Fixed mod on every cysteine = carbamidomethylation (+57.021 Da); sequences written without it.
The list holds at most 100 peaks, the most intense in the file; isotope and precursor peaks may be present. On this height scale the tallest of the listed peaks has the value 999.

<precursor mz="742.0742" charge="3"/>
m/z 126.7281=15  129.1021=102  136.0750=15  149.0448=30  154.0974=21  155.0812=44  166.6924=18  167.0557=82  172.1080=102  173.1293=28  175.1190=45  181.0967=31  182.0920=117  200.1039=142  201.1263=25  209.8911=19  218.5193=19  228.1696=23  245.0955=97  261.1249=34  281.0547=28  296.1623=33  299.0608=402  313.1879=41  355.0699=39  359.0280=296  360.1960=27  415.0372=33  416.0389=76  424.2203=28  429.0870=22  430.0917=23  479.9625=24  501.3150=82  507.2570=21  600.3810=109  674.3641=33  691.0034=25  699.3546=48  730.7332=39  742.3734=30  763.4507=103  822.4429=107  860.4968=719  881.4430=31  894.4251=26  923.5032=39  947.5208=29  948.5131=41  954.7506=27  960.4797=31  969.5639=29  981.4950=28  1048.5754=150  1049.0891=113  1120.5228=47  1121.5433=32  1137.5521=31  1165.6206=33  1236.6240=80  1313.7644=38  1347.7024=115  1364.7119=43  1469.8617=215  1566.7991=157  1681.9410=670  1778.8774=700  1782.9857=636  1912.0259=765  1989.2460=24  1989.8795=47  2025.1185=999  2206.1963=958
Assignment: QALETPDRPEVKPYVAGVVR, probability 99%
PTMs: none
Elemental formula: C99H162N28O30
Theoretical neutral mass: 2223.2012 Da
Precursor error: -0.2 ppm
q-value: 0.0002
Organism: Trichoplusia ni
Observed mass: 2223.201 Da
What each peak is: 136.08 Y immonium, 172.11 a2, 175.12 y1, 182.09 b2-H2O, 200.10 b2, 228.17 internal VK, 261.12 internal PY, 296.16 b3-NH3, 313.19 b3, 424.22 b4-H2O, 501.32 y5, 600.38 y6, 763.45 y7, 860.50 y8, 894.43 b8-NH3, 947.52 y17-H2O++, 1048.58 y19++, 1120.52 b10-NH3, 1137.55 b10, 1236.62 b11, 1313.76 y12, 1347.70 b12-NH3, 1364.71 b12, 1469.86 y13, 1681.94 y15, 1782.99 y16, 1912.03 y17, 2025.12 y18

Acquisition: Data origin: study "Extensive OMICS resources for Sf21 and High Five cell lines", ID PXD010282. The study's record names Spodoptera frugiperda and Trichoplusia ni. Digestion was done with trypsin. Multiply charged fragments may be listed at their singly charged m/z, since the data were charge-deconvoluted.